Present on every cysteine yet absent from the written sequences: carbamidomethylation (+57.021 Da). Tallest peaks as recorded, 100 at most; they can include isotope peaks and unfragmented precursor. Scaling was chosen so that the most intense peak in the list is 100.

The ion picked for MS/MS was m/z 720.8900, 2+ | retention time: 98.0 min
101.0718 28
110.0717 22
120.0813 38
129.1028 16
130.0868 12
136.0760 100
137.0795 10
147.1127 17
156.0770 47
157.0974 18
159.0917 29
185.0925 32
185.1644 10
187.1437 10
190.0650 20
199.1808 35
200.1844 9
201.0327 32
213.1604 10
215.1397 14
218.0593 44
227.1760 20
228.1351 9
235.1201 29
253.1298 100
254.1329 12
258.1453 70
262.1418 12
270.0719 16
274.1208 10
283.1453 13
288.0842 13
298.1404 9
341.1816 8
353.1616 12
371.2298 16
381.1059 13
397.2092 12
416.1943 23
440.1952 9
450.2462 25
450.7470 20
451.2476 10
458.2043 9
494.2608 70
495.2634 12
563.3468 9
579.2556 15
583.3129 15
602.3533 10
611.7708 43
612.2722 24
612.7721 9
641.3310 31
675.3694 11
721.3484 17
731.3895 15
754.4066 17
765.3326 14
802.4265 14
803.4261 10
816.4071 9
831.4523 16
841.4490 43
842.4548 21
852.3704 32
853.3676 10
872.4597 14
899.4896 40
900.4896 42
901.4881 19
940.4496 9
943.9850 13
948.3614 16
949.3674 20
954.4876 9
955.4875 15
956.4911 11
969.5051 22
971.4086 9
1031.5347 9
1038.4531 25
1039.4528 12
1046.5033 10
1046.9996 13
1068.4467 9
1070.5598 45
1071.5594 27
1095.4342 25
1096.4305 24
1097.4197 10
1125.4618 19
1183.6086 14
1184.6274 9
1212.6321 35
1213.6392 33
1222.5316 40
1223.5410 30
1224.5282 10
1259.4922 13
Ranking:
  SGLLTQSIFPSYK [near certain]
Modifications: none | Calculated mass: 1439.7660 Da | Species: Saccharomyces cerevisiae | Observed mass: 1439.765 Da | Order taken from the database: S1-L3, S11-Y12
Labelled peaks:
136.0760	immonium Y
258.1453	b3
494.2608	y4
1070.5598	y9
841.4490	y7
120.0813	immonium F
641.3310	y5
101.0718	immonium Q
1071.5594	y9 13C
969.5051	y8
842.4548	y7 13C
147.1127	y1
754.4066	y6
371.2298	b4
129.1028	y1-18
583.3129	b6-17
130.0868	y1-17
495.2634	y4 13C
397.2092	y3
137.0795	immonium Y 13C

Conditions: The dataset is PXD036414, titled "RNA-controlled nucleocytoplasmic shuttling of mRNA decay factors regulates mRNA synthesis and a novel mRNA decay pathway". Species: Saccharomyces cerevisiae. Conditions of this sample: treatment: anti-FLAG pull-down (bait Xrn1-FLAG); extract: SDS-PAGE in-gel tryptic digest. Protease used: trypsin. Instrument: Q Exactive; fragmentation: HCD.